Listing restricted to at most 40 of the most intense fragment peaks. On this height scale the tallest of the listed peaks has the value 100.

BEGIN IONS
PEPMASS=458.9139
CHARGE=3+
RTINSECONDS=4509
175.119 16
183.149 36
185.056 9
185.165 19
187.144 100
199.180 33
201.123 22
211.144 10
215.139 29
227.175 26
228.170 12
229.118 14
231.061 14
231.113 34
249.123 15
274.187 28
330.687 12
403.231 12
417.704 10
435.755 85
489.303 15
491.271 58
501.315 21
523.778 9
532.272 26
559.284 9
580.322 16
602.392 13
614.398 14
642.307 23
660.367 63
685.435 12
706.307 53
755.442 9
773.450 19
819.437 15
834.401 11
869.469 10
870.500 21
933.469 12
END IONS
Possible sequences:
1. EFVEPIKEEVR (very high, 99%)
Elemental formula: C62H99N15O20; Monoisotopic mass: 1373.7191 Da; Mass error: +0.6 ppm; Matched intensity: 38%; Bonds covered: 7 of 10; From protein: Dihydroxy-acid dehydratase (ilvD, O67009); Residues: 54-64; Observed mass: 1373.720 Da; Stretches of unproven order: E1-E4
Labelled peaks: 175.119 (y1), 249.123 (a2), 274.187 (y2), 330.687 (y5++), 403.231 (y3), 435.755 (y7++), 491.271 (y8-H2O++), 532.272 (y4), 660.367 (y5), 755.442 (y6-H2O), 773.450 (y6), 870.500 (y7)

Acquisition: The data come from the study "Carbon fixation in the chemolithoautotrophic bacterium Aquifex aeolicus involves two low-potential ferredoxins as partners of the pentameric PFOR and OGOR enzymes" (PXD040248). Sampled organism(s): Aquifex aeolicus. Proteolysis was carried out with trypsin. Data were collected with HCD fragmentation on Q Exactive.